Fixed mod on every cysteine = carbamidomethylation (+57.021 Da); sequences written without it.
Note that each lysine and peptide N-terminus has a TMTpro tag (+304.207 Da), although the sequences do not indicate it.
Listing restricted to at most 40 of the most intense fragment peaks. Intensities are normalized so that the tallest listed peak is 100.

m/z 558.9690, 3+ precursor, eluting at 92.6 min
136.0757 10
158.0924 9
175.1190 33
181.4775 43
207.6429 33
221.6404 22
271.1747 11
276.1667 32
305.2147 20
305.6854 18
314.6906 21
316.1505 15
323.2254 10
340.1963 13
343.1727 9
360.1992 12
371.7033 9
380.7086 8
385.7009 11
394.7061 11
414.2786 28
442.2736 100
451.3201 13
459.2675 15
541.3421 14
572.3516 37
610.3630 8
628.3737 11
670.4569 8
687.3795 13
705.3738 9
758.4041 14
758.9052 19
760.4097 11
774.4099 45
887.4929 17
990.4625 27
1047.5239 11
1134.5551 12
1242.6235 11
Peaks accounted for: 442.2736 [b1]; 774.4099 [y7]; 572.3516 [y5]; 175.1190 [y1]; 414.2786 [a1]; 221.6404 [b1++]; 314.6906 [b3++]; 305.2147 [cleaved tag]; 305.6854 [b3-H2O++]; 887.4929 [y8]; 459.2675 [y4]; 316.1505 [internal LSD]; 541.3421 [b2]; 687.3795 [y6]; 1134.5551 [y10]; 360.1992 [y3]; 394.7061 [b4++]; 385.7009 [b4-H2O++]; 271.1747 [b2++]; 1047.5239 [y9]; 628.3737 [b3]; 158.0924 [y1-NH3]; 343.1727 [y3-NH3]; 610.3630 [b3-H2O]
What it could be:
1) HVSCLSDLVGQR | confident
Mods: only the fixed ones
Calculated mass: 1673.8844 Da
Bonds covered: 10 of 11
Measured neutral mass: 1673.885 Da

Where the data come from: Organisms in this study: Homo sapiens and Mus musculus. The study tests whether the enzyme PCMT1 forms the C-terminal cyclic imide degron recognised by cereblon (CRBN), and how PCMT1 and CRBN regulate substrates such as GLUL and PPA1. The deposited runs are high-pH fractions of one TMT-multiplexed proteome of hippocampus from wild-type and Crbn knockout mice, with 4 mice per genotype. Conditions of this sample: run type: fraction series; material: hippocampus; tmt channels: wild type and Crbn knockout mice (4 each); fraction: 7. The proteins were cleaved with trypsin. Instrument = Orbitrap Eclipse; fragmentation = HCD.